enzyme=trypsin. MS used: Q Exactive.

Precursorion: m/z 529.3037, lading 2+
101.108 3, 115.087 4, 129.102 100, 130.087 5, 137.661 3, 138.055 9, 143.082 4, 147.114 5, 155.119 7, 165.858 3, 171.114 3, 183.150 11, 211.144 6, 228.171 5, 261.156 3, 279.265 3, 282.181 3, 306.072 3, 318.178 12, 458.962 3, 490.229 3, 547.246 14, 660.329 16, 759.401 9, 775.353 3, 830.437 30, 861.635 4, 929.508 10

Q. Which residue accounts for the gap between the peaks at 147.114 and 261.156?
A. Gap 114.042: asparagine (N), residue mass 114.043.

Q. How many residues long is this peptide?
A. Residues: 11.

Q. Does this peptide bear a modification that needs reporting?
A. No, none to report.

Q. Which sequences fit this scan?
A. KVAVLGGDGNK
Assignment confidence: firm

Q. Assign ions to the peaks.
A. 129.10: y_1-H2O; 830.44: y_9; 660.33: y_7; 547.25: y_6; 318.18: y_3; 929.51: y_10; 759.40: y_8; 211.14: b_2-NH3; 228.17: b_2; 130.09: y_1-NH3; 147.11: y_1; 101.11: a_1; 171.11: int(VA); 490.23: y_5; 261.16: y_2; 282.18: b_3-NH3